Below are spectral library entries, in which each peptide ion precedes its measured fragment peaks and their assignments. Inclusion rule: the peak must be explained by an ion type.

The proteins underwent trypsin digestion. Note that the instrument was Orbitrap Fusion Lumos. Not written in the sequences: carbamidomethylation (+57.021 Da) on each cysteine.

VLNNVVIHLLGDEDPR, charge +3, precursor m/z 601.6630
110.07 40 Imm-H
175.12 107 y1
185.16 225 a2
213.16 76 b2
228.13 24 internal LN
229.09 61 internal NN
251.15 33 internal IH
255.14 28 y2-NH3
272.17 999 y2
313.19 196 internal NVV
328.16 85 internal NNV
342.18 21 internal LNN
350.22 24 internal VIH
364.23 27 internal IHL
427.23 49 internal NNVV
441.25 24 b4
463.30 25 internal VIHL
516.24 25 y4
523.29 24 b5-NH3
540.31 33 b5
688.29 80 y6
801.37 90 y7
889.51 121 b8
914.45 69 y8
1051.52 118 y9
1164.60 68 y10
1263.66 36 y11
1590.83 64 y14
1703.89 25 y15
Probability correct: 99%

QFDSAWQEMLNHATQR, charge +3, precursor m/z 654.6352
101.07 338 a1
102.05 248 Imm-E
104.05 581 Imm-M
110.07 642 Imm-H
120.08 300 Imm-F
159.09 778 Imm-W
175.12 618 y1
248.14 274 a2
259.11 348 b2-NH3
306.67 229 y5^2+
404.22 290 y3
475.26 305 y4
605.30 283 y10-H2O^2+
612.32 394 y5
726.36 826 y6
839.45 574 y7
970.49 561 y8
974.40 233 b8-H2O
1099.53 978 y9
1210.57 687 y10-NH3
1227.59 999 y10
1413.67 680 y11
Probability correct: 99%

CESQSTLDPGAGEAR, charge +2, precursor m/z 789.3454
127.09 17 internal PG-CO
133.04 39 a1
155.08 17 internal PG
175.12 40 y1
198.09 10 internal SQ-H2O
216.10 37 internal SQ
246.16 58 y2
262.09 118 a2
272.07 17 b2-H2O
290.08 156 b2
302.17 17 internal STL
359.10 31 b3-H2O
377.11 94 b3
412.18 13 internal PGAGE
432.22 32 y4
487.16 15 b4-H2O
488.15 10 b4-NH3
503.26 10 y5
505.17 14 b4
560.28 17 y6
640.30 42 y7-NH3
657.33 999 y7
755.33 10 y8-NH3
772.36 181 y8
885.45 44 y9
986.49 85 y10
1073.52 141 y11
1184.55 20 y12-NH3
1201.58 24 y12
1288.61 58 y13
Probability correct: 99%

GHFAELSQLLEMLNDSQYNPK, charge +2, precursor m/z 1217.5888
110.07 106 Imm-H
120.08 65 Imm-F
129.10 65 y1-H2O
147.11 94 y1
167.09 155 a2
191.12 44 internal FA-CO
195.09 999 b2
216.10 93 internal SQ
219.11 62 internal FA
226.15 113 y2-H2O
244.17 486 y2
257.14 44 internal HF-CO
285.14 45 internal HF
324.15 91 b3-H2O
329.18 48 internal LSQ
341.18 135 y3-NH3
342.15 877 b3
348.16 73 internal FAE
358.21 228 y3
413.19 390 b4
445.17 60 internal NDSQ
514.24 147 a5
521.28 139 y4
542.23 659 b5
627.33 120 a6
649.34 59 y5
655.32 443 b6
724.34 137 b7-H2O
736.36 343 y6
742.35 225 b7
842.41 45 a8
851.39 83 y7
852.41 213 b8-H2O
870.41 276 b8
955.50 45 a9
965.44 166 y8
983.49 348 b9
1078.52 228 y9
1096.57 55 b10
1208.58 43 parent-H2O^2+
1209.57 225 y10
1225.62 177 b11
1338.61 199 y11
1356.66 92 b12
1451.69 225 y12
1565.76 59 b14-H2O
Probability correct: 99%